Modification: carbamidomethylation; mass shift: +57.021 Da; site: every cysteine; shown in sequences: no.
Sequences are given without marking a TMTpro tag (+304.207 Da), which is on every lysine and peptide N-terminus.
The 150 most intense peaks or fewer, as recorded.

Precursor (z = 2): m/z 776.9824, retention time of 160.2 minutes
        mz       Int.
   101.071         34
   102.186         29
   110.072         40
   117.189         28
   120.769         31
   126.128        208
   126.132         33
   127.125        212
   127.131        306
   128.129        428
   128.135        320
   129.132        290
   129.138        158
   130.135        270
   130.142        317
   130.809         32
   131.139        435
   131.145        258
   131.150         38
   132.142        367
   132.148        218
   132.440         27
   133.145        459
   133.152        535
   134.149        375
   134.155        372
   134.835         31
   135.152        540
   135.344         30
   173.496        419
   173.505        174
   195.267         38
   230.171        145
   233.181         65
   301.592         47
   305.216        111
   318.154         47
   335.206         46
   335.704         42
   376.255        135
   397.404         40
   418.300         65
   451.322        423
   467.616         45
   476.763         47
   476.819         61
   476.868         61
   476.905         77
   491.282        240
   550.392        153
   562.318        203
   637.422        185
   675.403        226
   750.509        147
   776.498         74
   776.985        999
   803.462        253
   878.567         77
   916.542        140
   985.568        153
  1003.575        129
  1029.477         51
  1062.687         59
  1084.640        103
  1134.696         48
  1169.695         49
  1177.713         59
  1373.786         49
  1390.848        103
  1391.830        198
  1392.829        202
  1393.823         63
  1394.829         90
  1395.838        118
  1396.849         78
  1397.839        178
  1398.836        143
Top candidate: ADALQLSVK (almost certain, 99%)
PTMs: only the fixed ones
Error: +1.4 ppm
Share of listed intensity explained: 76%
Bonds covered: 8 of 8
Precursor neutral mass: 1551.950 Da
Fragment ions: 101.071 immonium Q, 126.128 reporter, 126.132 reporter, 127.125 reporter, 127.131 reporter, 128.129 reporter, 128.135 reporter, 129.132 reporter, 129.138 reporter, 130.135 reporter, 130.142 reporter, 131.139 reporter, 131.145 reporter, 131.150 reporter, 132.142 reporter, 132.148 reporter, 133.145 reporter, 133.152 reporter, 134.149 reporter, 134.155 reporter, 135.152 reporter, 305.216 intact tag, 376.255 b1+, 451.322 y1+, 491.282 b2+, 550.392 y2+, 562.318 b3+, 637.422 y3+, 675.403 b4+, 750.509 y4+, 776.985 precursor++, 803.462 b5+, 878.567 y5+, 916.542 b6+, 985.568 b7-H2O+, 1003.575 b7+, 1062.687 y7+, 1084.640 b8-H2O+, 1177.713 y8+

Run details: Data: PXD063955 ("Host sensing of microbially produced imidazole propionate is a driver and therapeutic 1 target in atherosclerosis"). Species: Mus musculus. Proteins were cut into peptides with trypsin. Instrument = Orbitrap Fusion; fragmentation = HCD.